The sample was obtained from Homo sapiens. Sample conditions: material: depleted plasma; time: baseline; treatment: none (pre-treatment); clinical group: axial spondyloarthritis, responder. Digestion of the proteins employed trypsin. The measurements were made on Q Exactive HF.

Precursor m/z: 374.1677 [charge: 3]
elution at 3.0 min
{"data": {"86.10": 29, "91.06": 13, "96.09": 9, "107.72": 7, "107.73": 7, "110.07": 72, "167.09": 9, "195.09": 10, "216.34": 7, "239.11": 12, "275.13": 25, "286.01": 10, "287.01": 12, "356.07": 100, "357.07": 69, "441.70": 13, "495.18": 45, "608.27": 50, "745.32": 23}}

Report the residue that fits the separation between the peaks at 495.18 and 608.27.
The gap equals 113.09 and corresponds to leucine or isoleucine (L/I), which has a residue mass of 113.08.

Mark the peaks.
L/I immonium 86.10
H immonium 110.07
b2 239.11
internal HH 275.13
y6++ 441.70
y3 495.18
y4 608.27
y5 745.32

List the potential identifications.
THHHLC(+57.02)C(+57.02)R
Confidence: 99%

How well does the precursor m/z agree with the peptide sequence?
Calculation gives m/z 374.1678, hence an error of -0.2 ppm.

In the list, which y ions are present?
y3, y4, y5 and y6.

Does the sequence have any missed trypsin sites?
Missed cleavages: none.